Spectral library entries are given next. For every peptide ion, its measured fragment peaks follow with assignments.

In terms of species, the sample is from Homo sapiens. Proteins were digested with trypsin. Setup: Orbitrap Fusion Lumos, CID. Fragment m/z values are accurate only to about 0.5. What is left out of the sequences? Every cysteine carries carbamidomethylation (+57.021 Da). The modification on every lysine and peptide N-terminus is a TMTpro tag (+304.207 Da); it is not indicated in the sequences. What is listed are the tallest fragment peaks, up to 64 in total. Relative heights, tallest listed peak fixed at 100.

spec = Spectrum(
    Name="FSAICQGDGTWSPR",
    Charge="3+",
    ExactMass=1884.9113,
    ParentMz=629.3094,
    ms2={272.20: (46, "y(2)"), 289.05: 14, 359.19: (95, "y(3)"), 360.10: (20, "y(3) M+1"), 362.45: 24, 442.33: 53, 451.27: 33, 452.30: 15, 467.24: 14, 471.92: 12, 481.01: 29, 501.90: 16, 506.24: 12, 518.23: 44, 528.55: 26, 534.80: (45, "b(7) 2+"), 537.58: 18, 538.34: 18, 545.32: (41, "y(4)"), 564.46: 43, 565.93: 20, 573.14: 24, 573.79: 15, 582.42: (62, "y(10) 2+"), 584.08: 23, 585.19: 14, 592.30: (16, "b(8) 2+ or b(3)-H2O"), 593.12: 17, 598.89: 15, 599.60: 16, 603.31: 21, 605.32: 15, 608.88: 35, 610.22: (40, "b(3)"), 611.26: 27, 614.22: 12, 615.01: 13, 617.55: 86, 620.79: (59, "b(9) 2+"), 623.32: (59, "prec-H2O 3+"), 662.29: 24, 671.42: (73, "b(10) 2+"), 684.14: 17, 703.18: (27, "y(6)"), 704.17: (12, "y(6) M+1"), 709.82: 25, 718.51: 16, 721.16: 12, 721.90: 25, 723.29: (94, "b(4)"), 724.42: (43, "b(4) M+1"), 755.23: (100, "b(11)-H2O 2+"), 755.98: 94, 764.42: (34, "b(11) 2+"), 776.56: 13, 790.16: 13, 798.99: (38, "b(12)-H2O 2+"), 800.00: 13, 808.10: (87, "b(12) 2+"), 857.19: 25, 875.19: (30, "y(8)"), 876.25: (16, "y(8) M+1"), 883.30: (18, "b(5)"), 1003.29: (14, "y(9)")}
)
ID confidence: confident, 99%